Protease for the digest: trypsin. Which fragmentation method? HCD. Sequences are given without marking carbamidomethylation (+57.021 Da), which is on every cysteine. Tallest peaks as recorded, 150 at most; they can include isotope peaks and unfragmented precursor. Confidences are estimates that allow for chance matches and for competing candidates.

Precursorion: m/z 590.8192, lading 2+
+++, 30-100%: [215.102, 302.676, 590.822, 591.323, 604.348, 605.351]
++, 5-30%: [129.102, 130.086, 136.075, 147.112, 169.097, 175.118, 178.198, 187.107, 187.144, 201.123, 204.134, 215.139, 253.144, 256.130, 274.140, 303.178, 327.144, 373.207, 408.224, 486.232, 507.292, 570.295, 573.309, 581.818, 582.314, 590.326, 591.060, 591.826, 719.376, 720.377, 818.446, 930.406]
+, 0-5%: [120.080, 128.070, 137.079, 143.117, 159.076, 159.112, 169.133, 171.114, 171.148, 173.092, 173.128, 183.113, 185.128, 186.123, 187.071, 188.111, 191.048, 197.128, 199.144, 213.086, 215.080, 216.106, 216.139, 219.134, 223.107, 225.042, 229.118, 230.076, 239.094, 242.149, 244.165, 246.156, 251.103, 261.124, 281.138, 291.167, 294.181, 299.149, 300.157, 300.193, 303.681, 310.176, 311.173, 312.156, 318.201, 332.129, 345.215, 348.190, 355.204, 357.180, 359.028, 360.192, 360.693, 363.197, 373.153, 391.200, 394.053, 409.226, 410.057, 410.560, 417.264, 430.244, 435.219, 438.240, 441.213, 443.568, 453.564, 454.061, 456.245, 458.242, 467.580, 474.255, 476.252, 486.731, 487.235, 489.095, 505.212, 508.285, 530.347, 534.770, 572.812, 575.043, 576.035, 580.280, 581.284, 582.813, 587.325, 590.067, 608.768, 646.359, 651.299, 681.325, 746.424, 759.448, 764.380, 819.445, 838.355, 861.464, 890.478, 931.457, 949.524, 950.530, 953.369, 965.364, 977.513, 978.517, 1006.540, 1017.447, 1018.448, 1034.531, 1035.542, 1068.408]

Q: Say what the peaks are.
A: 147.112 y1 +K, 204.134 y2 +G, 291.167 y3 +S, 348.190 y4 +G, 435.219 y5 +S, 651.299 y7 +SE, 764.380 y8 +L, 417.264 b3 +RFL, 530.347 b4 +L, 746.424 b6 +SE, 890.478 b8 +SG, 977.513 b9 +S, 1034.531 b10 +G, 129.102 y1-18, 130.086 y1-17, 186.123 y2-18, 187.107 y2-17, 274.140 y3-17, 1006.540 y10-18, 300.193 b5-18^2, 408.224 b7-18^2, 581.818 precursor-18^2, 582.314 precursor-17^2, 590.822 precursor^2, 120.080 imm(F), 188.111 y2-17 iso1, 582.813 precursor-17^2 iso1, 591.323 precursor^2 iso1, 591.826 precursor^2 iso2, 978.517 b9 iso1, 1035.542 b10 iso1

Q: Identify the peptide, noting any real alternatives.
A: RFLLSESGSGK (high, 99%)

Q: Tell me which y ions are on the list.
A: y1, y2, y3, y4, y5, y7 and y8.

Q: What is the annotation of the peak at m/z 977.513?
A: Peak m/z 977.513 -> b9: the first 9 residues (RFLLSESGS), charge 1+.